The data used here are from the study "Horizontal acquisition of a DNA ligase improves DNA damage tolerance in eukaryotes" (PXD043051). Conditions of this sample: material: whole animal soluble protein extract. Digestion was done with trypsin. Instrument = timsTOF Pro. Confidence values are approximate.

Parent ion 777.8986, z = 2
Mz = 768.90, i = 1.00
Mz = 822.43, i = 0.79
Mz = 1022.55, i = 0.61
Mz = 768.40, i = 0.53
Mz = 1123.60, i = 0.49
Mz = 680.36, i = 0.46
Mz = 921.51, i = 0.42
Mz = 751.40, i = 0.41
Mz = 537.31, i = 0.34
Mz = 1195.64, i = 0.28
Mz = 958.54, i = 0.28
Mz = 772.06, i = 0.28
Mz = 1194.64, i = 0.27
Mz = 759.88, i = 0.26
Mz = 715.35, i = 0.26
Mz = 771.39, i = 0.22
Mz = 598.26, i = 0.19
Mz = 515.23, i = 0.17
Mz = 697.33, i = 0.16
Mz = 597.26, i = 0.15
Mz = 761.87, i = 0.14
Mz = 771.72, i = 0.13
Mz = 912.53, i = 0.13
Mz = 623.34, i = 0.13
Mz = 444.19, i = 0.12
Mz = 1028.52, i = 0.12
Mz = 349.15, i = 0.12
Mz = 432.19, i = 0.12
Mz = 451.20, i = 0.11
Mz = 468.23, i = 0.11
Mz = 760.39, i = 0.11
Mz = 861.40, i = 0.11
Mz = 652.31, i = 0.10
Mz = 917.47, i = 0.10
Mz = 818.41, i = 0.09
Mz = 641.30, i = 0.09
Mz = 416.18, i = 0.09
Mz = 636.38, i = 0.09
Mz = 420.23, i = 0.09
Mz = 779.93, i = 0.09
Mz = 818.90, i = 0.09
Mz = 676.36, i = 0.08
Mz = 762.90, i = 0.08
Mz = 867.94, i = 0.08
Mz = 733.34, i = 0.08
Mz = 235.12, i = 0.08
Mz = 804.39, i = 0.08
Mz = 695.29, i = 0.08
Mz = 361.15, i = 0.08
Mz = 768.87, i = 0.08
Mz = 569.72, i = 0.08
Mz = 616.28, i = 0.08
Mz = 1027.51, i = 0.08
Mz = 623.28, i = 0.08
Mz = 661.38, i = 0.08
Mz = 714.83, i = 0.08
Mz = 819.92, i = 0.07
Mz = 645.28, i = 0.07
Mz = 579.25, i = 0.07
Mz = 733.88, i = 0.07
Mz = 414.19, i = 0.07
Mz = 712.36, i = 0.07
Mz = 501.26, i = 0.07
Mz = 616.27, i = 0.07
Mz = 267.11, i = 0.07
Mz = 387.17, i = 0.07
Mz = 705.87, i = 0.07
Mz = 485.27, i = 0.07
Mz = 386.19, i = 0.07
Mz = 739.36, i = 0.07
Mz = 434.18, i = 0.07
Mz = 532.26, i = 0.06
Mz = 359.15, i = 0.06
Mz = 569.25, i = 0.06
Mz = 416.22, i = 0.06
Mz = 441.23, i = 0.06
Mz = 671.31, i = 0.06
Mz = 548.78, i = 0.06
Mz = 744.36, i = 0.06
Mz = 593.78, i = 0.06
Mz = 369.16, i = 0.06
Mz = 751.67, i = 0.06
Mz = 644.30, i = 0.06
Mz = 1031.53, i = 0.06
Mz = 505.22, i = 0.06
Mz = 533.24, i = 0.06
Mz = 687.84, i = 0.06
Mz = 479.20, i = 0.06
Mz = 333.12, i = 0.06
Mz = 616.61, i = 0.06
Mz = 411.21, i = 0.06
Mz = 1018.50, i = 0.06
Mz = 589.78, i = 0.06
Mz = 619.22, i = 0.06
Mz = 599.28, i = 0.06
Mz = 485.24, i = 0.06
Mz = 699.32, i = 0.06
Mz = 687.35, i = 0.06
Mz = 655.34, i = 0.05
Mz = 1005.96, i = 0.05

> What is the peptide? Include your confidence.
AGTMATTVAAGTDFLK 99%

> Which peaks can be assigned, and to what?
623.34 [y5] | 680.36 [y6 +G] | 751.40 [y7 +A] | 822.43 [y8 +A] | 921.51 [y9 +V] | 1022.55 [y10 +T] | 1123.60 [y11 +T] | 1194.64 [y12 +A] | 361.15 [b4] | 432.19 [b5 +A] | 533.24 [b6 +T] | 733.34 [b8 +TV] | 804.39 [b9 +A] | 414.19 [b5-H2O] | 515.23 [b6-H2O] | 616.28 [b7-H2O] | 715.35 [b8-H2O] | 768.90 [prec-H2O^2] | 1195.64 [y12 iso1]

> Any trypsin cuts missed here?
The peptide contains none.

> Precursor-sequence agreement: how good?
theoretical_mz=777.8952; error=+4.3 ppm.

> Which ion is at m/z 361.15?
m/z 361.15 is b4: the first 4 residues (AGTM), charge 1+.